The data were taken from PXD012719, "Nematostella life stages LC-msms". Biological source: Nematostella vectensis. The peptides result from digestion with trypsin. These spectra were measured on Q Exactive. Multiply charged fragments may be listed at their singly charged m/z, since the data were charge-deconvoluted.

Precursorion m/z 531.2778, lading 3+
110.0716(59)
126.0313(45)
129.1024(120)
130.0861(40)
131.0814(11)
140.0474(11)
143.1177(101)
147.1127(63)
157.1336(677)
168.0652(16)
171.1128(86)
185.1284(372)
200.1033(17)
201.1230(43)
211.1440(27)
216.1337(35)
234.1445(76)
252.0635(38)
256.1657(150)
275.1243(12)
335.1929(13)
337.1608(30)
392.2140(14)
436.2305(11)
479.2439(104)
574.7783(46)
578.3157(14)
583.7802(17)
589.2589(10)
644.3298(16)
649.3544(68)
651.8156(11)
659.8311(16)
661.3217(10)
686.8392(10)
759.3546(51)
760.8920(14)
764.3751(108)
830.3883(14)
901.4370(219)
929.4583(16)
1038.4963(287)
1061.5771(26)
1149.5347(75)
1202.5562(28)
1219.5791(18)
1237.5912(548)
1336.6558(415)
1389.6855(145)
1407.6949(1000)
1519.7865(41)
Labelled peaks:
mz,ion
110.0716,immonium H
129.1024,y1-18
130.0861,y1-17
143.1177,internal AV-28
147.1127,y1
157.1336,a2
171.1128,internal AV
185.1284,b2
200.1033,internal AQ
216.1337,y2-18
234.1445,y2
256.1657,b3
275.1243,internal HH
335.1929,y3
337.1608,internal AQH
392.2140,y4
436.2305,internal VAQH
479.2439,y5
574.7783,y11-18^2
578.3157,y6
583.7802,y11^2
649.3544,y7
659.8311,y13-18^2
760.8920,y15^2
764.3751,y8
901.4370,y9
1038.4963,y10
1149.5347,y11-17
1219.5791,y12-18
1237.5912,y12
1336.6558,y13
1389.6855,y14-18
1407.6949,y14
Best match: ALAVAQHHDAVSGTSK, probability 99%
PTMs: none
Chemical formula: C67H110N22O23
Calculated mass: 1590.8114 Da
Precursor error: +0.1 ppm
Share of listed intensity explained: 92%
Residues whose order the peaks leave open: none